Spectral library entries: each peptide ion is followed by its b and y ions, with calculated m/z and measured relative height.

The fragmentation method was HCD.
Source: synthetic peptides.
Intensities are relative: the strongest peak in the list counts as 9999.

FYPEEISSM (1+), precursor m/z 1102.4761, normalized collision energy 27
150.058[95] y1
237.090[242] y2
311.139[756] b2
324.122[389] y3
408.192[182] b3
437.206[238] y4
537.234[425] b4
566.249[469] y5
666.277[2741] b5
695.292[77] y6
779.361[2846] b6
792.344[9999] y7
866.393[589] b7
953.425[311] b8
955.408[460] y8

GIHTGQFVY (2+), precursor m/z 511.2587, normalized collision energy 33
182.081[7289] y1
281.150[894] y2
297.653[179] b6^2
308.172[1529] b3
371.188[471] b7^2
409.219[1058] b4
466.241[496] b5
594.299[6166] b6
613.298[60] y5
741.368[9999] b7
840.436[1725] b8

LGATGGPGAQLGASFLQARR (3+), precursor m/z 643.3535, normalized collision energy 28
171.113[2185] b2
175.119[326] y1
242.150[1435] b3
343.198[507] b4
400.219[271] b5
457.241[378] b6
474.772[157] y8^2
503.283[792] y9^2
559.825[276] y10^2
611.315[203] b8
623.854[815] y11^2
659.373[523] y12^2
687.884[874] y13^2
736.410[6738] y14^2
764.921[4138] y15^2
793.432[9999] y16^2
843.955[4875] y17^2
879.474[1601] y18^2
907.985[3132] y19^2

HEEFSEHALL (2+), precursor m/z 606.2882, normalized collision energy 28
132.102[202] y1
245.186[397] y2
267.109[1317] b2
396.151[238] b3
448.680[8627] b7^2
453.282[377] y4
484.199[9999] b8^2
540.741[2832] b9^2
630.252[260] b5
759.294[2500] b6
896.353[501] b7
945.468[657] y8
967.390[397] b8
1074.510[671] y9

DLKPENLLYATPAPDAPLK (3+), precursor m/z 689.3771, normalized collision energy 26
147.113[308] y1
229.118[416] b2
320.687[258] y6^2
357.213[314] b3
357.250[573] y3
404.732[2632] y8^2
405.721[540] b7^2
428.287[709] y4
455.256[848] y9^2
462.263[1571] b8^2
543.795[1775] b9^2
579.314[733] b10^2
629.838[734] b11^2
640.366[1885] y6
697.352[860] b6
711.404[545] y7
742.411[158] y14^2
808.456[9999] y8
810.436[2507] b7
909.504[1670] y9
923.520[2790] b8
980.541[1228] y10
1086.583[659] b9
1143.604[972] y11
1157.620[966] b10
1258.668[423] b11

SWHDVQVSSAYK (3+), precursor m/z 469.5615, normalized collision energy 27
147.113[867] y1
263.606[497] b4^2
274.119[201] b2
278.142[770] y5^2
310.176[1478] y2
313.140[566] b5^2
327.676[279] y6^2
377.169[1830] b6^2
381.213[1110] y3
411.178[496] b3
426.704[253] b7^2
441.240[354] y8^2
468.245[3225] y4
526.204[2595] b4
555.277[9999] y5
567.283[474] y10^2
625.273[2510] b5
654.346[5000] y6
660.323[164] y11^2
753.331[4213] b6
782.404[464] y7
852.400[485] b7

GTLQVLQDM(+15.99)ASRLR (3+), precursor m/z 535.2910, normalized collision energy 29
159.076[911] b2
175.119[452] y1
272.160[166] b3
375.208[937] y6^2
400.219[358] b4
432.721[545] y7^2
496.751[2007] y8^2
499.287[124] b5
553.293[7719] y9^2
602.827[9999] y10^2
658.835[1701] b12^2
666.856[7865] y11^2
723.398[3274] y12^2

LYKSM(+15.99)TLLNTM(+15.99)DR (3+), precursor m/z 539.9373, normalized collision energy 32
175.119[1703] y1
269.618[258] y4^2
277.155[1094] b2
290.146[689] y2
320.162[130] b5^2
326.640[131] y5^2
370.686[1821] b6^2
383.182[264] y6^2
427.228[303] b7^2
437.181[993] y3
492.282[120] b4
538.229[3322] y4
639.317[1659] b5
652.272[9999] y5
671.329[1963] y11^2
722.347[2485] b12^2
740.365[4528] b6
752.860[1598] y12^2
765.356[7323] y6
853.449[2369] b7
878.440[542] y7
966.533[325] b8
979.488[375] y8
1126.523[88] y9
1213.555[365] y10

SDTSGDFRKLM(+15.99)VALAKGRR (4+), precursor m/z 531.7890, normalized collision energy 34
175.119[2563] y1
194.624[106] y3^2
203.066[6562] b2
258.672[347] y4^2
294.190[323] y5^2
304.114[1095] b3
331.220[49] y2
350.732[461] y6^2
377.566[47] y10^3
386.251[480] y7^2
388.242[732] y3
391.146[64] b4
420.264[93] y11^3
435.785[542] y8^2
509.303[475] y9^2
516.336[796] y4
521.321[6733] y13^3
559.663[693] y14^3
565.845[232] y10^2
578.670[4824] y15^3
587.374[949] y5
607.681[8744] y16^3
629.892[246] y11^2
641.363[9999] y17^3
679.706[2131] y18^3
771.495[146] y7

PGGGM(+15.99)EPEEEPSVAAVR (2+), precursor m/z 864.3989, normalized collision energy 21
175.119[2171] y1
274.187[665] y2
345.224[928] y3
416.160[1341] b5
416.262[1861] y4
545.202[9530] b6
642.255[542] b7
699.415[6049] y7
771.298[812] b8
787.362[1673] y15^2
815.872[789] y16^2
828.457[2447] y8
900.340[1686] b9
957.500[1343] y9
1029.383[3103] b10
1183.595[9999] y11
1312.638[1468] y12

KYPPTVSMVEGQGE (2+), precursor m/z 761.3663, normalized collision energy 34
148.060[8532] y1
205.082[9999] y2
292.166[4815] b2
333.140[1959] y3
387.213[715] b7^2
389.218[1377] b3
390.162[1380] y4
502.268[704] b9^2
519.205[996] y5
566.789[679] b10^2
587.319[1257] b5
595.300[1848] b11^2
618.273[440] y6
686.387[2840] b6
773.419[2160] b7
904.460[5559] b8
1003.528[3637] b9
1132.571[2150] b10
1189.592[838] b11
1230.567[1869] y12

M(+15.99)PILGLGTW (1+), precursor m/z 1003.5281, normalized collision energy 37
205.097[1771] y1
245.095[7026] b2
306.145[1144] y2
358.180[9999] b3
363.166[297] y3
471.264[1313] b4
476.250[36] y4
528.285[1157] b5
533.272[109] y5
641.369[149] b6
646.356[198] y6
698.391[65] b7